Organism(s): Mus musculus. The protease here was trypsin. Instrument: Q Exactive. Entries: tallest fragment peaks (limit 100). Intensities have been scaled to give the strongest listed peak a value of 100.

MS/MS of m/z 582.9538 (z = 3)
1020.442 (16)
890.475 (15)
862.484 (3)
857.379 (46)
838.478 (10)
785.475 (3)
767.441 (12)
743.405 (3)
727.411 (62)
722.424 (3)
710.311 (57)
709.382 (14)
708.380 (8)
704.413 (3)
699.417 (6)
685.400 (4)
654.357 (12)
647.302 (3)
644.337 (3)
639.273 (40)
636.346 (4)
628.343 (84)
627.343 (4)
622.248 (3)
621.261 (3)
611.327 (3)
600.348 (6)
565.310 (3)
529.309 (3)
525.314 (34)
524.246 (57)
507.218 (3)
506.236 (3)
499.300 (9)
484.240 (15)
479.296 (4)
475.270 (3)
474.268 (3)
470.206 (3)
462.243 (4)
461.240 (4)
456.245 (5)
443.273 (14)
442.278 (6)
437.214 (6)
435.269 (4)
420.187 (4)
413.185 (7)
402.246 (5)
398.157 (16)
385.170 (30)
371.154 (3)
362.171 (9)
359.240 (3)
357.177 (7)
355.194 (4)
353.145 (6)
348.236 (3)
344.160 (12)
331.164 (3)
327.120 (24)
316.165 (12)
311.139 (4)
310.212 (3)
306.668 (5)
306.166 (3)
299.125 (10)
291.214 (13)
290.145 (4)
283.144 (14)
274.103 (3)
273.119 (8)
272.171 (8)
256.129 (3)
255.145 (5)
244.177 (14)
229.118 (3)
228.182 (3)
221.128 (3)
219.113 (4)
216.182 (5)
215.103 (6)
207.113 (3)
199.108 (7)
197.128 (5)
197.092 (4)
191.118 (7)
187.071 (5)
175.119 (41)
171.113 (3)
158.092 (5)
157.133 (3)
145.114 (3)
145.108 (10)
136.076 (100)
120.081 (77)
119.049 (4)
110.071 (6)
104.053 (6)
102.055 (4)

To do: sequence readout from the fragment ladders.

From precursor m/z 582.9538 and charge 3+, the neutral mass comes to 1745.840 Da.

y ladder from the C-terminus, baseline water + proton = 19.018:
y1 175.119: +156.101 = R
y2 290.145: +115.026 = D
y3 437.214: +147.069 = F
y4 524.246: +87.032 = S
y5 639.273: +115.027 = D
y6 710.311: +71.038 = A
y7 857.379: +147.068 = F
y8 1020.442: +163.063 = Y
Final y -> MH+: 726.40 = a gap (residues unknown)

b ladder from the N-terminus, baseline proton = 1.007:
b1 244.177: +243.170 = V with the terminal +144.10
b3 442.278: +198.101 = a gap, perhaps P + T
b4 499.300: +57.022 = G
b5 628.343: +129.043 = E
b6 727.411: +99.068 = V
b7 890.475: +163.064 = Y

Putting the steps together: (itraq4)-V{198.101}GEVYFADSFDR. This is not a full sequence.

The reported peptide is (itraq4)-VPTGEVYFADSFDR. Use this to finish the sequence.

Gap 198.101 -> PT (198.100)
The whole peptide comes to 1745.838 Da, against 1745.840 measured.

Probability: 0.99
Fragment assignments:
102.06,imm(E)
120.08,imm(F)
136.08,imm(Y)
145.11,tag ion
158.09,y1-NH3
171.11,internal-PT-CO
175.12,y1
187.07,internal-GE
199.11,internal-PT
216.18,a1
219.11,y3++
229.12,internal-EV
244.18,b1
256.13,internal-PTG
273.12,y2-NH3
274.10,internal-ADS
290.15,y2
311.14,y5-H2O++
385.17,internal-PTGE
420.19,y3-NH3
437.21,y3
442.28,b3
484.24,internal-PTGEV
499.30,b4
506.24,y4-H2O
507.22,y4-NH3
524.25,y4
600.35,a5
621.26,y5-H2O
622.25,y5-NH3
628.34,b5
639.27,y5
647.30,internal-PTGEVY
699.42,a6
710.31,y6
727.41,b6
857.38,y7
862.48,a7
890.48,b7
1020.44,y8